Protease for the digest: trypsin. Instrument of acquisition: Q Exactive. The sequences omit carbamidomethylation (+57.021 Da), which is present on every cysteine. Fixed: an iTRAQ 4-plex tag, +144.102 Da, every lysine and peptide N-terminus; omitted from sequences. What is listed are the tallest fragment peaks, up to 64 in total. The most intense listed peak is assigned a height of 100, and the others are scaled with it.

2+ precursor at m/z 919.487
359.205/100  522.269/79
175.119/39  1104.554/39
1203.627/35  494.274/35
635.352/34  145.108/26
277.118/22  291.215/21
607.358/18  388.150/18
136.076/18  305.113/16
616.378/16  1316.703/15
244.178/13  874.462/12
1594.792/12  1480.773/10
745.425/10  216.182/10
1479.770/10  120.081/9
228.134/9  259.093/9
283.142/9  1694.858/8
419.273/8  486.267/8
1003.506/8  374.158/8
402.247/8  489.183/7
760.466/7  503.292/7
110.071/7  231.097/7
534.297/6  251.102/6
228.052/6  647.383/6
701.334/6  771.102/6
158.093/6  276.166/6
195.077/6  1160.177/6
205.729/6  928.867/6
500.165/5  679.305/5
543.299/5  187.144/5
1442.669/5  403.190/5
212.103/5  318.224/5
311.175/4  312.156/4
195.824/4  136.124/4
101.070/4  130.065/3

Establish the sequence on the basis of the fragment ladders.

The precursor has m/z 919.487 and charge 2+, which gives a neutral mass of 1836.959 Da.

From a start of water plus a proton (19.018), the y ions read from the C-terminal end:
y1 175.119: +156.101 = R
y2 276.166: +101.047 = T
y4 503.292: +227.126 = perhaps A + R, or L/I + N, or Q + V (order unknown)
y5 616.378: +113.086 = L/I
y6 745.425: +129.047 = E
y7 874.462: +129.037 = E
y8 1003.506: +129.044 = E
y9 1104.554: +101.048 = T
y10 1203.627: +99.073 = V
y11 1316.703: +113.076 = L/I
y12 1479.770: +163.067 = Y
y13 1594.792: +115.022 = D
Subtracting the last y ion from MH+: 243.17 = V with the terminal +144.10

Reading from the N-terminal end, the b series starts at a proton (1.007):
b1 244.178: +243.171 = V with the terminal +144.10
b2 359.205: +115.027 = D
b3 522.269: +163.064 = Y
b4 635.352: +113.083 = L/I

What the steps support is VDYLVTEEEL[227.126 Da]TR; they leave the rest open. L = Leu or Ile.

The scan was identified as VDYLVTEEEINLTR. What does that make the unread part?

227.126: NL, 227.127 by calculation
Total: 1836.959 Da calculated, 1836.959 Da from the precursor.

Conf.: 0.99
Annotation: b2 at 359.205, b3 at 522.269, y1 at 175.119, y9 at 1104.554, y10 at 1203.627, a3 at 494.274, b4 at 635.352, cleaved tag at 145.108, a4 at 607.358, imm. Y at 136.076, y5 at 616.378, y11 at 1316.703, b1 at 244.178, y7 at 874.462, y13 at 1594.792, y12 M+1 at 1480.773, y6 at 745.425, a1 at 216.182, y12 at 1479.770, internal-IN at 228.134, internal-EE at 259.093, y4-NH3 at 486.267, y8 at 1003.506, internal-TEEE at 489.183, y4 at 503.292, internal-TE at 231.097, y1-NH3 at 158.093, y2 at 276.166